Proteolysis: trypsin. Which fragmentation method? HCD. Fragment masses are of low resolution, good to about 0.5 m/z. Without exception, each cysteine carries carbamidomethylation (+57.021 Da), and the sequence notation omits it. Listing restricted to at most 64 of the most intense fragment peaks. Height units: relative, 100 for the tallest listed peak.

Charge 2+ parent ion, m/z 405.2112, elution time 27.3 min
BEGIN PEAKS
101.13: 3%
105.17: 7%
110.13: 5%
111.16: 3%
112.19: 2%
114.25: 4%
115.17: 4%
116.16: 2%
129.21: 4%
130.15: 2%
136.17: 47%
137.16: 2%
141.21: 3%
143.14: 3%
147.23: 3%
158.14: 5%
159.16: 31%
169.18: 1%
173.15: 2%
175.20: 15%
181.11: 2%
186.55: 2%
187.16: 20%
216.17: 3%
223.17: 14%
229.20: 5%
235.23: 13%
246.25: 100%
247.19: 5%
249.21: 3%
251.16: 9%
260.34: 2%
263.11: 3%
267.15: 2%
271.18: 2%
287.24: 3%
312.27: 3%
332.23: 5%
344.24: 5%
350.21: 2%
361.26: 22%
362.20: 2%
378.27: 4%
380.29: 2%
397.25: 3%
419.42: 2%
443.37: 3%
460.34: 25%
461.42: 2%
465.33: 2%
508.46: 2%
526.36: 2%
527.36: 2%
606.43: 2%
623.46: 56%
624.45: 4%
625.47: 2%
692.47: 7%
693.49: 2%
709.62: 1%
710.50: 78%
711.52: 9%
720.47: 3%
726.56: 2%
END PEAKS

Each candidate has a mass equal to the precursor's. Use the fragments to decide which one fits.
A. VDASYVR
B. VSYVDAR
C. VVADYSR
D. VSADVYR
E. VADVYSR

B, sequence VSYVDAR.

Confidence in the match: 0.99
Assigned peaks: Y immonium 136.17, y1-NH3+ 158.14, a2+ 159.16, y1+ 175.20, b2+ 187.16, y2-NH3+ 229.20, y2+ 246.25, y5++ 312.27, b3-H2O+ 332.23, y3-NH3+ 344.24, b3+ 350.21, y3+ 361.26, y3+ 13C 362.20, y4-NH3+ 443.37, y4+ 460.34, y4+ 13C 461.42, y5+ 623.46, y5+ 13C 624.45, y6-H2O+ 692.47, y6+ 710.50, y6+ 13C 711.52